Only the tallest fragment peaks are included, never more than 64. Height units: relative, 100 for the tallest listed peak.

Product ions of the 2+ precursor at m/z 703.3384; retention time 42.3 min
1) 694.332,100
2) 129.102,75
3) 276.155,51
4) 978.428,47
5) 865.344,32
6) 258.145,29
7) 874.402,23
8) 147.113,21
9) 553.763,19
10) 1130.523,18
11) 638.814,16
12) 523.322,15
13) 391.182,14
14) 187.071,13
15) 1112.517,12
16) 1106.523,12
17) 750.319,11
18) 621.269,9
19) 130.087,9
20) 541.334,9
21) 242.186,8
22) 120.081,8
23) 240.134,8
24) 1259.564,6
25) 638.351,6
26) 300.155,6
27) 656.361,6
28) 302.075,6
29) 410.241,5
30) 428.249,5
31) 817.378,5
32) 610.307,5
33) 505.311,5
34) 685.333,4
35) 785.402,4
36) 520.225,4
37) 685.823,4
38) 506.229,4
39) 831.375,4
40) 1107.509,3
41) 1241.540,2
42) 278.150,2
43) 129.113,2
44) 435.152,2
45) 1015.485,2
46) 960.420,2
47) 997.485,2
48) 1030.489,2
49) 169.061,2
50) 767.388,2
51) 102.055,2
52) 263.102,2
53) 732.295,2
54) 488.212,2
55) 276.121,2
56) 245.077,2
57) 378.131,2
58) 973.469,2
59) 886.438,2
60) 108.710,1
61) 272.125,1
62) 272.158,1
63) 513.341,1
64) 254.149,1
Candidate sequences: {"EGLKLDETEDEK": "firm, 99%"}
Modifications: none
Molecular formula: C58H96N14O26
Theoretical neutral mass: 1404.6620 Da
Backbone bonds with an ion: 11 of 11
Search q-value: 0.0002
Observed mass: 1404.662 Da
Order not fixed by the main ion series: none
Identified fragments:
| m/z | ion |
|---|---|
| 694.332 | parent-H2O^2+ |
| 129.102 | y1-H2O |
| 276.155 | y2 |
| 978.428 | y8 |
| 865.344 | y7 |
| 258.145 | y2-H2O |
| 147.113 | y1 |
| 553.763 | y9^2+ |
| 1130.523 | b10 |
| 638.814 | y11^2+ |
| 523.322 | b5-H2O |
| 391.182 | y3 |
| 187.071 | b2 |
| 1112.517 | b10-H2O |
| 1106.523 | y9 |
| 750.319 | y6 |
| 621.269 | y5 |
| 130.087 | y1-NH3 |
| 541.334 | b5 |
| 242.186 | int(LK) |
| 1259.564 | b11 |
| 638.351 | b6-H2O |
| 300.155 | b3 |
| 656.361 | b6 |
| 410.241 | b4-H2O |
| 428.249 | b4 |
| 610.307 | y10^2+ |
| 785.402 | b7 |
| 520.225 | y4 |
| 1241.540 | b11-H2O |
| 1015.485 | b9 |
| 960.420 | y8-H2O |
| 997.485 | b9-H2O |
| 169.061 | b2-H2O |
| 767.388 | b7-H2O |
| 102.055 | a1 |
| 245.077 | int(DE) |
| 272.158 | a3 |
| 513.341 | a5 |
Likely also present: FDDGVGGDNEVQR [z=2] - b2 263.102, b3 378.131, b4 435.152, y7 817.378, y8 874.402, y9 973.469, y10 1030.489

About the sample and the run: The specimen is from Arabidopsis thaliana. Conditions of this sample: strain: Columbia-0; genotype: wild type. The protease here was trypsin. Instrument: Q Exactive HF; fragmentation: HCD.